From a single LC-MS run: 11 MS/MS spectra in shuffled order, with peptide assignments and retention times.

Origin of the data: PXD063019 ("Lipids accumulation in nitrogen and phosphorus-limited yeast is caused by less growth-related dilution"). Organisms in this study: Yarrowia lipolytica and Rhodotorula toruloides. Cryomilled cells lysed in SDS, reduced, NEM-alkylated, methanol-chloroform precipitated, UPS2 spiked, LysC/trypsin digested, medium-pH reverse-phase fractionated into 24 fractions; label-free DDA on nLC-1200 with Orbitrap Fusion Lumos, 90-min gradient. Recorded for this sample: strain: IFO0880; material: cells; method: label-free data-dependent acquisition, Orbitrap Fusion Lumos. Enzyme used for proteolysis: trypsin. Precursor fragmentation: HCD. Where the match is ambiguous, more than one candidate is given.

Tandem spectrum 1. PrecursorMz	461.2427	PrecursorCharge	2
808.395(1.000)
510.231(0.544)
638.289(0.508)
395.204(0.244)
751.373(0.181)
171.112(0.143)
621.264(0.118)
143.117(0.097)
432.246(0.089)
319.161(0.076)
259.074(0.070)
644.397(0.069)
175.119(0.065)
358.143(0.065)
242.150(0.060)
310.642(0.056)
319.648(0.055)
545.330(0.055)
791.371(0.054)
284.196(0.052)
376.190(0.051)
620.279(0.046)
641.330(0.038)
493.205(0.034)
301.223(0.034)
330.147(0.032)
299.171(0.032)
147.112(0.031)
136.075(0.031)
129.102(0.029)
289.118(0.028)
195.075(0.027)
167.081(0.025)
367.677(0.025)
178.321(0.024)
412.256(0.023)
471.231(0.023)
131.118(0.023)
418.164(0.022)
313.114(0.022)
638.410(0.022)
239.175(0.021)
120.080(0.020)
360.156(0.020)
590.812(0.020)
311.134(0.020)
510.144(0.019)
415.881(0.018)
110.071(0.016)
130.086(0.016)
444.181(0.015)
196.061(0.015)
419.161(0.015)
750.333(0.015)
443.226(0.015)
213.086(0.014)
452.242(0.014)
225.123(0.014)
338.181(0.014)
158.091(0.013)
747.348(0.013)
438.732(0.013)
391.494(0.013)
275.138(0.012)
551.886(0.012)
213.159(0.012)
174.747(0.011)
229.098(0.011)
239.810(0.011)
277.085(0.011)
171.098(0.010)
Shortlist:
1) IGLQN[Deamidated]GYR, probability 99%
Peak annotations: 136.075 Y immonium | 143.117 a2 | 158.091 y1-NH3 | 171.112 b2 | 175.119 y1 | 242.150 int LQ | 284.196 b3 | 299.171 int GLQ | 311.134 y5-NH3^2 | 319.648 y5^2 | 338.181 y2 | 367.677 y6-NH3^2 | 376.190 y6^2 | 395.204 y3 | 412.256 b4 | 452.242 parent-H2O^2 | 493.205 y4-NH3 | 510.231 y4 | 621.264 y5-NH3 | 638.289 y5 | 751.373 y6 | 791.371 y7-NH3 | 808.395 y7
Elution time: 35.8 minutes

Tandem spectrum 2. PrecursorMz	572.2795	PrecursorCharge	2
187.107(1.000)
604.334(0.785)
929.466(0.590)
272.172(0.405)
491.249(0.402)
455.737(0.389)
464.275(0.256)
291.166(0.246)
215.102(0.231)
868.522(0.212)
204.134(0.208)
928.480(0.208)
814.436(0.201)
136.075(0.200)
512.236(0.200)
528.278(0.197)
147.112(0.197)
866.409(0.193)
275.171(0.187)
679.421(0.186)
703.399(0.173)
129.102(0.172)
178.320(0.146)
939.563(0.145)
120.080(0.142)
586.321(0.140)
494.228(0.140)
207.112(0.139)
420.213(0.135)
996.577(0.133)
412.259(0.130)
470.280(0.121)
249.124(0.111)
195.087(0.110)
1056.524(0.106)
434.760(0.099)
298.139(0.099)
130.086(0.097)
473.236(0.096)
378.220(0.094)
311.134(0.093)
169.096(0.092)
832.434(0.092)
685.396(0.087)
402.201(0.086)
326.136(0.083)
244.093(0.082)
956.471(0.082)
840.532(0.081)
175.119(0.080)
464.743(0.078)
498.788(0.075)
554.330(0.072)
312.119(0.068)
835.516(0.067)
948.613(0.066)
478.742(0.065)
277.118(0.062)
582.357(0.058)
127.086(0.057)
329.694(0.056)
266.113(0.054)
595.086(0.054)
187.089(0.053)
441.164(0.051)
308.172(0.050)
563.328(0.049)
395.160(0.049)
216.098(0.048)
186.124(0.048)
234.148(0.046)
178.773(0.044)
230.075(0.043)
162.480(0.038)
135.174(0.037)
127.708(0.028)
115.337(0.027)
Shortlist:
1) DVN[Ammonia-loss]EVIAEGSK, probability 90%
Peak annotations: 129.102 y1-H2O | 130.086 y1-NH3 | 147.112 y1 | 187.107 a2 | 215.102 b2 | 234.148 y2 | 291.166 y3 | 312.119 b3 | 326.136 int VN[Ammonia-loss]E | 402.201 y4-H2O | 420.213 y4 | 441.164 b4 | 473.236 y5-H2O | 491.249 y5 | 586.321 y6-H2O | 604.334 y6 | 685.396 y7-H2O | 703.399 y7 | 814.436 y8-H2O | 832.434 y8 | 929.466 y9
Elution time: 38.3 minutes

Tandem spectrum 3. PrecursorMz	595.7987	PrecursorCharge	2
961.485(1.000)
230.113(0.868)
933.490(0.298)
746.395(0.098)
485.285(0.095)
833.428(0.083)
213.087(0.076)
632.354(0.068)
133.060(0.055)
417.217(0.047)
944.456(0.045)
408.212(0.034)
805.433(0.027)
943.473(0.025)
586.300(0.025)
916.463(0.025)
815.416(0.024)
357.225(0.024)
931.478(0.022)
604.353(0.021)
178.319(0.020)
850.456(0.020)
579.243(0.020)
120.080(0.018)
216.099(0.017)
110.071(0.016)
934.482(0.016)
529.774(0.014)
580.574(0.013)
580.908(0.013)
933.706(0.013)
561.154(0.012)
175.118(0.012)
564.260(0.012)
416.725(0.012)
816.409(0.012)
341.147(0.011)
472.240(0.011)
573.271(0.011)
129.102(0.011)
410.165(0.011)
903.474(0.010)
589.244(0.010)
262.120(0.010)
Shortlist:
1) RSLQFNSQPN, probability 99%
Peak annotations: 120.080 F immonium | 133.060 y1 | 213.087 y2-NH3 | 216.099 int SQ | 230.113 y2 | 262.120 int FN | 341.147 y3-NH3 | 357.225 b3 | 408.212 b7-H2O^2 | 417.217 b7^2 | 472.240 b8-H2O^2 | 485.285 b4 | 529.774 b9^2 | 604.353 a5 | 632.354 b5 | 746.395 b6 | 805.433 a7 | 815.416 b7-H2O | 833.428 b7 | 933.490 a8 | 943.473 b8-H2O | 944.456 b8-NH3 | 961.485 b8
Elution time: 30.2 minutes

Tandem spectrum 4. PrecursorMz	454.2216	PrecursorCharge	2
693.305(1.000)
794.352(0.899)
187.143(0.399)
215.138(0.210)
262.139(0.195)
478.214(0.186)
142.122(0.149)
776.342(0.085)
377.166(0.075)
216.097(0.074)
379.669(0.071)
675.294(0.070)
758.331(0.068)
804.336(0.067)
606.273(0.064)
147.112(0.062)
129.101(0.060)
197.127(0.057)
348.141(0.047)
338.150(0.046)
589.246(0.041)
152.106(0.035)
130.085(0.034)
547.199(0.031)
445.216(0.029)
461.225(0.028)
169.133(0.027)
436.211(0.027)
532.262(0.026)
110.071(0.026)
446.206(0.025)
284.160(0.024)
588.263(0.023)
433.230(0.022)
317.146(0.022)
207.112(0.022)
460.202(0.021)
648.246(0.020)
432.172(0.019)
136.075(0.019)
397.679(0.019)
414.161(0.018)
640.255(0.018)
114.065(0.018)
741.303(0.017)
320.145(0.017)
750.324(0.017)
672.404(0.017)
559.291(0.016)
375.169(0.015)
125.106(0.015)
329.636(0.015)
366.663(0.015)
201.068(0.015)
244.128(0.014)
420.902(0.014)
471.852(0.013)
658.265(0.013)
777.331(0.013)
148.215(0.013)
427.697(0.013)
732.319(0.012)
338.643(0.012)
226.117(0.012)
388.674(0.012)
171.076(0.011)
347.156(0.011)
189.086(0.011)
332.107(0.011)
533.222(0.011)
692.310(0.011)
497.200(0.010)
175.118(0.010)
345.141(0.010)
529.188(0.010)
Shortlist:
1) ITSQTDDK, probability 99%
Peak annotations: 129.101 y1-H2O | 130.085 y1-NH3 | 147.112 y1 | 171.076 int TS-H2O | 187.143 a2 | 189.086 int TS | 197.127 b2-H2O | 215.138 b2 | 216.097 int SQ | 244.128 y2-H2O | 262.139 y2 | 284.160 b3-H2O | 317.146 int TSQ | 332.107 int TDD | 338.150 y6-H2O^2 | 338.643 y6-NH3^2 | 345.141 int QTD | 347.156 y6^2 | 377.166 y3 | 388.674 y7-H2O^2 | 397.679 y7^2 | 432.172 int SQTD | 445.216 parent-H2O^2 | 460.202 y4-H2O | 478.214 y4 | 588.263 y5-H2O | 589.246 y5-NH3 | 606.273 y5 | 675.294 y6-H2O | 693.305 y6 | 776.342 y7-H2O | 777.331 y7-NH3 | 794.352 y7
Elution time: 30.8 minutes

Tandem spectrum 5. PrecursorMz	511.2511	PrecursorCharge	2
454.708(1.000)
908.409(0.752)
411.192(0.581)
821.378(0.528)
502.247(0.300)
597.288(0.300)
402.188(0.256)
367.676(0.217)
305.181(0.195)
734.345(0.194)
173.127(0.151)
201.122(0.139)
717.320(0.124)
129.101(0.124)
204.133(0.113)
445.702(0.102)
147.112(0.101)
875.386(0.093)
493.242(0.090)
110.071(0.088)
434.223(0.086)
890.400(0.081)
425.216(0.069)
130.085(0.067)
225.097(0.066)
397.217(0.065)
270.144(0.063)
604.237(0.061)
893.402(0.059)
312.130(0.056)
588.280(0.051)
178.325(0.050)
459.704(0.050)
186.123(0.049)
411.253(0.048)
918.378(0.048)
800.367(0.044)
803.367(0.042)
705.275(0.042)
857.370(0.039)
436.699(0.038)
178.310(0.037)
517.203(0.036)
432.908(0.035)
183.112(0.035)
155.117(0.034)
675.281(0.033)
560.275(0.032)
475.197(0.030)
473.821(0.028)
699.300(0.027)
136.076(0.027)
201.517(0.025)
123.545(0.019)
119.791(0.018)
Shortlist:
1) ISSHYETGK, probability 99%
Peak annotations: 110.071 H immonium | 129.101 y1-H2O | 130.085 y1-NH3 | 136.076 Y immonium | 147.112 y1 | 173.127 a2 | 183.112 b2-H2O | 186.123 y2-H2O | 201.122 b2 | 204.133 y2 | 225.097 int SH | 270.144 b3-H2O | 305.181 y3 | 312.130 int SSH | 367.676 y6^2 | 397.217 a4 | 402.188 y7-H2O^2 | 411.192 y7^2 | 425.216 b4 | 434.223 y4 | 445.702 y8-H2O^2 | 454.708 y8^2 | 502.247 parent-H2O^2 | 517.203 int SHYE | 588.280 b5 | 597.288 y5 | 717.320 b6 | 734.345 y6 | 803.367 y7-H2O | 821.378 y7 | 857.370 b8-H2O | 875.386 b8 | 890.400 y8-H2O | 908.409 y8
Elution time: 18.8 minutes

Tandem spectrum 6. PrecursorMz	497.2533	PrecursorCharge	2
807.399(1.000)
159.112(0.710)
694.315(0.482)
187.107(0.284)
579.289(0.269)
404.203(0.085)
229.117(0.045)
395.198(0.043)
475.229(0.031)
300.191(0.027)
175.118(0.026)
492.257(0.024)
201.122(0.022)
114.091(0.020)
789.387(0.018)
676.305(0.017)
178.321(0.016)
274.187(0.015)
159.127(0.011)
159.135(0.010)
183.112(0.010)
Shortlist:
1) SVLDSW[Dioxidation]VR, probability 90%
Peak annotations: 159.112 a2 | 175.118 y1 | 187.107 b2 | 201.122 int LD-CO | 229.117 int LD | 274.187 y2 | 300.191 b3 | 395.198 y6-H2O^2 | 404.203 y6^2 | 475.229 y3-NH3 | 492.257 y3 | 579.289 y4 | 676.305 y5-H2O | 694.315 y5 | 789.387 y6-H2O | 807.399 y6
Elution time: 54.2 minutes

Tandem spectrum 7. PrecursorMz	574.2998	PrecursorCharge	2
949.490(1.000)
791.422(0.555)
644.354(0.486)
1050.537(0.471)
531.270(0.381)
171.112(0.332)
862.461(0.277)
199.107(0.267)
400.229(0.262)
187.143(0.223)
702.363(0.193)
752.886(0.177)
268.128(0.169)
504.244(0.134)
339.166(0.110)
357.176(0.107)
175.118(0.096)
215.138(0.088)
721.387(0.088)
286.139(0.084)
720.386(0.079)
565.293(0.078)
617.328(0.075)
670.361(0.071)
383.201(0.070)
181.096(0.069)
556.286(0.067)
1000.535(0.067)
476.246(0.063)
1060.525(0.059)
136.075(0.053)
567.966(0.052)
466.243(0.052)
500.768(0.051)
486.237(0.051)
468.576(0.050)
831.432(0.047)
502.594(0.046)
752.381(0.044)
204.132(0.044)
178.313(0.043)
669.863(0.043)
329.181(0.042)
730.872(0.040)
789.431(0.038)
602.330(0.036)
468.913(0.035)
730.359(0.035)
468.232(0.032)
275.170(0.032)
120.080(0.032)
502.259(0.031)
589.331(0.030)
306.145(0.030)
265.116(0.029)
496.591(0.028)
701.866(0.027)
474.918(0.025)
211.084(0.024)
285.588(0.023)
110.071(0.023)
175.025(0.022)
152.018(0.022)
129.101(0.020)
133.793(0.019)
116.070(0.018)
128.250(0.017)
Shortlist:
1) PTSAFIMPQR, probability 99%
Peak annotations: 120.080 F immonium | 171.112 a2 | 175.118 y1 | 181.096 b2-H2O | 199.107 b2 | 268.128 b3-H2O | 286.139 b3 | 306.145 int SAF | 329.181 a4 | 339.166 b4-H2O | 357.176 b4 | 383.201 y3-NH3 | 400.229 y3 | 466.243 y8-H2O^2 | 476.246 a5 | 486.237 b5-H2O | 504.244 b5 | 531.270 y4 | 565.293 parent-H2O^2 | 589.331 a6 | 617.328 b6 | 644.354 y5 | 730.359 b7-H2O | 791.422 y6 | 862.461 y7 | 949.490 y8 | 1050.537 y9
Elution time: 48.5 minutes

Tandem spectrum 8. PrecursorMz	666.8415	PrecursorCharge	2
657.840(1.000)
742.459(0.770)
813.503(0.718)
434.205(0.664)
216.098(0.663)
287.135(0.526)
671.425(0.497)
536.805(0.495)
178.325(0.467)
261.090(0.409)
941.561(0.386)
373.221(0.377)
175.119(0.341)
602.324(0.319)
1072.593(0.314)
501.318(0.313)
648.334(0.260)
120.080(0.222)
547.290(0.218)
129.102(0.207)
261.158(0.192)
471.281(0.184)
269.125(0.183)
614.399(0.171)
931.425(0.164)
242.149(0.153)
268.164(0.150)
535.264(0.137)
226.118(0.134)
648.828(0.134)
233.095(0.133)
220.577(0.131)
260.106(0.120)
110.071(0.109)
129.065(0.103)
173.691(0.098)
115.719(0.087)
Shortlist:
1) EMMQAAGIKPTR, probability 99%
Peak annotations: 129.065 int AG | 175.119 y1 | 233.095 a2 | 242.149 int AGI | 260.106 int MQ | 261.090 b2 | 373.221 y3 | 471.281 y9^2 | 501.318 y4 | 536.805 y10^2 | 602.324 y11^2 | 614.399 y5 | 657.840 parent-H2O^2 | 671.425 y6 | 742.459 y7 | 813.503 y8 | 941.561 y9 | 1072.593 y10
Elution time: 47.8 minutes

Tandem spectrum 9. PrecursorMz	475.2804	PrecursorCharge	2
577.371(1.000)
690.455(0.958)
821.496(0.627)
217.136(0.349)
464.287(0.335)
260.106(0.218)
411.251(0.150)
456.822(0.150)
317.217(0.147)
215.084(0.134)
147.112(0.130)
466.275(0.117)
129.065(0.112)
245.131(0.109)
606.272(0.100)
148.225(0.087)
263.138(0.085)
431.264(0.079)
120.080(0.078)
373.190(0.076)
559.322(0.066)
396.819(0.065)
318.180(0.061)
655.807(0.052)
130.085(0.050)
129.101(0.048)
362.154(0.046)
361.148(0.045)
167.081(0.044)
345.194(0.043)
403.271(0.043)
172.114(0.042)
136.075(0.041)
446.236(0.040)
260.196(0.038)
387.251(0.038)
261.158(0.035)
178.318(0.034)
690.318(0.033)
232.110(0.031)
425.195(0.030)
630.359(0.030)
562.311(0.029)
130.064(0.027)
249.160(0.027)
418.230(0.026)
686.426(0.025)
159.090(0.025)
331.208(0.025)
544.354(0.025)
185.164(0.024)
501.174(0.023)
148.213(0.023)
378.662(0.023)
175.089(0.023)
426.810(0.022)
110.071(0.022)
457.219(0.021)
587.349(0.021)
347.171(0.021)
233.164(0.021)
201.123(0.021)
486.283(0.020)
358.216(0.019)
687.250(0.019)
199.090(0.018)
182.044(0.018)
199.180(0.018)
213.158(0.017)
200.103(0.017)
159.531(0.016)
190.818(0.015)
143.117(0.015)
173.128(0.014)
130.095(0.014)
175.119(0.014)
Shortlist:
1) GAMILFGIK, probability 99%
Peak annotations: 120.080 F immonium | 129.065 b2 | 129.101 y1-H2O | 130.085 y1-NH3 | 147.112 y1 | 217.136 int MI-CO | 232.110 a3 | 233.164 int LF-CO | 245.131 int MI | 260.106 b3 | 260.196 y2 | 261.158 int LF | 317.217 y3 | 318.180 int LFG | 345.194 a4 | 358.216 int MIL | 373.190 b4 | 411.251 y7^2 | 431.264 int ILFG | 464.287 y4 | 466.275 parent-H2O^2 | 577.371 y5 | 690.455 y6 | 821.496 y7
Elution time: 75.6 minutes

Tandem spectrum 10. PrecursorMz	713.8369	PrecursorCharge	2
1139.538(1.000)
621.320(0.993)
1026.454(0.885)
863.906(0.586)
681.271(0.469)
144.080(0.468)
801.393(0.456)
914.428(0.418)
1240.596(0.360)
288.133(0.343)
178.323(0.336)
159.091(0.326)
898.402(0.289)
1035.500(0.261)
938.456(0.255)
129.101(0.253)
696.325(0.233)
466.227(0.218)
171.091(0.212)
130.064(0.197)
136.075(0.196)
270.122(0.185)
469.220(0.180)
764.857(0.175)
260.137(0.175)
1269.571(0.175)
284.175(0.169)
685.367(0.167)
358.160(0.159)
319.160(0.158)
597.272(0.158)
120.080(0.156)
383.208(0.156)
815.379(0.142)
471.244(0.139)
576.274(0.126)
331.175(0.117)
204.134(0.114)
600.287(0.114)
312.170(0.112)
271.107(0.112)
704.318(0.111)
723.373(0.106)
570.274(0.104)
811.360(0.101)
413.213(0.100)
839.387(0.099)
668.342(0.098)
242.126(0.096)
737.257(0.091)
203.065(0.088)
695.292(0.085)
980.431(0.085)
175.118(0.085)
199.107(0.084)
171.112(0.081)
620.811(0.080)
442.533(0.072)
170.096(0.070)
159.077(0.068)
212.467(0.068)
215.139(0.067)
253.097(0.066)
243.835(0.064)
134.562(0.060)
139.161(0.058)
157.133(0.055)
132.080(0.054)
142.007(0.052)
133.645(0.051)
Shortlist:
1) WTLGASDVMFN[Deamidated]GK, probability 99%
Peak annotations: 120.080 F immonium | 129.101 y1-H2O | 159.091 W immonium | 204.134 y2 | 260.137 a2 | 270.122 b2-H2O | 288.133 b2 | 319.160 y3 | 383.208 b3-H2O | 466.227 y4 | 570.274 y11^2 | 597.272 y5 | 696.325 y6 | 811.360 y7 | 898.402 y8 | 1026.454 y10 | 1139.538 y11 | 1240.596 y12
Elution time: 73.0 minutes

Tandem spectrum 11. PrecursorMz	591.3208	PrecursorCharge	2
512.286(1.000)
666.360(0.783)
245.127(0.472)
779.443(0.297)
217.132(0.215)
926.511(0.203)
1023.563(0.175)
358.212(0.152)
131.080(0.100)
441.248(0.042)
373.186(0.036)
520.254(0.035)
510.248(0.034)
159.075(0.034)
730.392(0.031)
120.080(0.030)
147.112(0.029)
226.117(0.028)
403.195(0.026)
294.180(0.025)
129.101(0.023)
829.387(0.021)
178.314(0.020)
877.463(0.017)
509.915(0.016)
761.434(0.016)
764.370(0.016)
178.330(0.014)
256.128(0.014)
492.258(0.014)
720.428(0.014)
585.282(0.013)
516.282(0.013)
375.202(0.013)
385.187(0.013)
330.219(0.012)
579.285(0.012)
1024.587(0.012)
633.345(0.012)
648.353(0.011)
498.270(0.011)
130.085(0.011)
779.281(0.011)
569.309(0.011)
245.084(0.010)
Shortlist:
1) SAPFIPQFFK, probability 99%
Peak annotations: 120.080 F immonium | 129.101 y1-H2O | 130.085 y1-NH3 | 131.080 a2 | 147.112 y1 | 159.075 b2 | 217.132 int PF-CO | 226.117 int PQ | 245.127 int PF | 256.128 b3 | 294.180 y2 | 358.212 int PFI | 373.186 int PQF | 375.202 a4 | 385.187 b4-H2O | 403.195 b4 | 441.248 y3 | 498.270 b5-H2O | 512.286 y8^2 | 516.282 b5 | 520.254 int PQFF | 569.309 y4 | 666.360 y5 | 730.392 int PFIPQF | 779.443 y6 | 926.511 y7 | 1023.563 y8
Elution time: 81.7 minutes